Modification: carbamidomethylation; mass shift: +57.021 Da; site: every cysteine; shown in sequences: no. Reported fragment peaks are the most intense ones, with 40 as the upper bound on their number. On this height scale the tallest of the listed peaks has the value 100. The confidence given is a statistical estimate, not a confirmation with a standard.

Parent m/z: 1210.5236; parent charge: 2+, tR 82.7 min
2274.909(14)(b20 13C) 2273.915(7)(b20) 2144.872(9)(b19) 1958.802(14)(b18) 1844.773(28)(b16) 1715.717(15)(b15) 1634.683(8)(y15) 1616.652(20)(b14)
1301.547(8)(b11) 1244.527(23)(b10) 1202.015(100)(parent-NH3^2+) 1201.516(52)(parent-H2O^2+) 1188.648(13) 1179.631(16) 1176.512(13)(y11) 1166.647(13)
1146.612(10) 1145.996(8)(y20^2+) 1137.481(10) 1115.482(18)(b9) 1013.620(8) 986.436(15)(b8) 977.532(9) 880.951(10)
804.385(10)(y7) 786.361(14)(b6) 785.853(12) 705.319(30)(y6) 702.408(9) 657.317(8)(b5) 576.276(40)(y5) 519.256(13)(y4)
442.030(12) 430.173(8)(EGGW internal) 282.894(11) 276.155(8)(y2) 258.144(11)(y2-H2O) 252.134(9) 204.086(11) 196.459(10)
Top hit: ERLEEEAEEEGGEEVEGGWEK (99%)
Cleavages seen: 14 of 20
Protein: Eukaryotic translation initiation factor 3 subunit C (EIF3C, A0A671YKL5)
Position in protein: 284-304
Species: Sparus aurata
Observed mass: 2419.033 Da

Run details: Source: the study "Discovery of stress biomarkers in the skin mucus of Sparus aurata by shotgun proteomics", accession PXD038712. The biological material was derived from Sparus aurata. Conditions of this sample: material: skin mucus; treatment: hypoxia. The proteins underwent trypsin digestion. The peptides were measured on Q Exactive.